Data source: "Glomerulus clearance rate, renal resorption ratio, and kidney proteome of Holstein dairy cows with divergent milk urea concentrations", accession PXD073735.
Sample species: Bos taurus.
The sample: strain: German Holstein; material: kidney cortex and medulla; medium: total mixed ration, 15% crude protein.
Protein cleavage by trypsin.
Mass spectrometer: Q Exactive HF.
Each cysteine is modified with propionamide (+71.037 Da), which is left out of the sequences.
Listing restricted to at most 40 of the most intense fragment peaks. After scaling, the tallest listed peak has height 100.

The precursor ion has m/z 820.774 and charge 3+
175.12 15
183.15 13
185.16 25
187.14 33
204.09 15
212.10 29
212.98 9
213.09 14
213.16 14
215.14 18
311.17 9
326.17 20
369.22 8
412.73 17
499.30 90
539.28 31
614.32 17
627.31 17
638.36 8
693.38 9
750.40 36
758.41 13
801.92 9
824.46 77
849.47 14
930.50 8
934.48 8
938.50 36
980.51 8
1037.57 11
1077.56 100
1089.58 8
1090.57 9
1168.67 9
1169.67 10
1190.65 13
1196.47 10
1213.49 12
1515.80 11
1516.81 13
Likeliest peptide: IVNGPITYSPDILPMVGPHQGVR, 0.90
Formula: C111H178N30O31S; Calculated monoisotopic mass: 2459.2995 Da; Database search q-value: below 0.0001; Protein: Dimethylglycine dehydrogenase (DMGDH, F1MDJ6); Protein positions: 367-389; Species: Bos taurus; Neutral mass: 2459.300 Da
Ion assignments: 175.12 is y1+; 693.38 is y6+; 750.40 is y7+; 849.47 is y8+; 980.51 is y9+; 1077.56 is y10+; 539.28 is y10++; 1190.65 is y11+; 1515.80 is y14+; 758.41 is y14++; 801.92 is y15++; 213.16 is b2+; 185.16 is a2+; 326.17 is int(PDI); 1516.81 is y14+ iso1